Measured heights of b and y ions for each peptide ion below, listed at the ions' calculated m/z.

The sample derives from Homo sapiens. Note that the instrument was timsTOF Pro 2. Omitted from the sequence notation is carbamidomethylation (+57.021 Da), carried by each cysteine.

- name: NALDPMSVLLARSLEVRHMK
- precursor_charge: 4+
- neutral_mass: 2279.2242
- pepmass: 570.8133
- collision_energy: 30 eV
      m/z         I     label
  299.171        25        b3
  400.216        54      y6^2
  414.198         5        b4
  456.758        59      y7^2
  500.274        40      y8^2
  571.313         5        y4
  578.324        42      y9^2
  613.843         8     y10^2
  642.292        40        b6
  670.382        23        y5
  670.385        32     y11^2
  726.927       100     y12^2
  729.324        36        b7
  776.461        57     y13^2
  799.424        30        y6
  819.977        37     y14^2
  828.392        40        b8
  855.466         4     b16^2
  885.497        57     y15^2
  912.508        32        y7
  934.024        47     y16^2
  991.537        75     y17^2
  999.540        47        y8
 1125.597        18       b11

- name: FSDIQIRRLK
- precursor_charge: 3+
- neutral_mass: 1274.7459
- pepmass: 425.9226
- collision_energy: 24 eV
      m/z         I     label
  286.703        17      y4^2
  463.817        86      y7^2
  521.330        39      y8^2
  564.846       100      y9^2
  685.483        17        y5

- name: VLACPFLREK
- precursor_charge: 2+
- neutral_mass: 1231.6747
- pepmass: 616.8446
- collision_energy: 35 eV
      m/z         I     label
  213.160        66        b2
  432.257        34        y3
  545.341        52        y4
  692.409        71        y5
  789.462       100        y6
  949.492        44        y7
 1020.530        51        y8
 1086.576        44        b9
 1133.614        30        y9

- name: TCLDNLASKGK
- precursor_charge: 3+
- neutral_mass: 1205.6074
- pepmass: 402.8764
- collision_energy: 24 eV
      m/z         I     label
  332.229        32        y3
  359.216        42      y7^2
  416.730        33      y8^2
  419.261       100        y4
  473.272        17      y9^2
  490.197        10        b4
  490.298        48        y5
  530.758        15     b10^2
  553.287        34     y10^2
  603.382        11        y6
  604.240        24        b5
  717.324        20        b6
  717.425        26        y7
  832.452        27        y8

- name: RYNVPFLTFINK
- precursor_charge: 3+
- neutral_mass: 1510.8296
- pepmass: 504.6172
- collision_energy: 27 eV
      m/z         I     label
  315.672        88      b5^2
  320.172        66        b2
  374.240        80        y3
  389.206        68      b6^2
  434.215       100        b3
  490.284        36      y8^2
  496.272        72      b8^2
  521.308        51        y4
  533.283        76        b4
  622.356        44        y5
  626.348        45     b10^2
  735.440        53        y6
  777.404        60        b6
  882.508        36        y7
  890.488        41        b7
  979.561        20        y8
  991.536        27        b8

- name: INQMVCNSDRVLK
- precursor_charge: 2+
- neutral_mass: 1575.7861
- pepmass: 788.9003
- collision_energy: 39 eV
      m/z         I     label
  260.197        46        y2
  356.193       100        b3
  359.265        43        y3
  487.233        19        b4
  515.366        53        y4
  586.302         6        b5
  630.393        55        y5
  717.425        58        y6
  831.468        22        y7
  991.499        81        y8
 1062.434         6        b9
 1090.567        62        y9
 1218.535        32       b10
 1221.608        47       y10
 1317.604        29       b11
 1349.666        23       y11
 1430.688        25       b12

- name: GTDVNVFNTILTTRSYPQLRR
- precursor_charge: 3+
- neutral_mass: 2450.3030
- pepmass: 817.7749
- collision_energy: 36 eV
      m/z         I     label
  373.172        33        b4
  460.259        61      y7^2
  586.283        29        b6
  695.899        40     y11^2
  733.352        21        b7
  859.987        30     y14^2
  933.521       100     y15^2
  983.055        36     y16^2
 1040.077        29     y17^2
 1147.124        26     y19^2
 1532.807        15       b14

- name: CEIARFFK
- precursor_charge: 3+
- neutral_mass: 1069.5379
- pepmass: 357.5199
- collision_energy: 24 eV
      m/z         I     label
  294.181        38        y2
  299.179        73      y4^2
  315.655        96      b5^2
  334.698        82      y5^2
  391.240        65      y6^2
  403.165        62        b3
  597.351        49        y4
  630.303        44        b5
  668.388       100        y5
  777.371         5        b6
  781.472        42        y6

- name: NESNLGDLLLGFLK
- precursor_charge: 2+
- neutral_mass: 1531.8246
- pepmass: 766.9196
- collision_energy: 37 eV
      m/z         I     label
  331.125        84        b3
  445.168        67        b4
  464.287        70        y4
  558.252        98        b5
  577.371        45        y5
  615.273        86        b6
  690.455        38        y6
  730.300        16        b7
  803.539        78        y7
  843.384        38        b8
  918.566        88        y8
  975.587       100        y9
 1088.671        50       y10
 1202.714        65       y11
 1273.642        70       b12
 1289.746        38       y12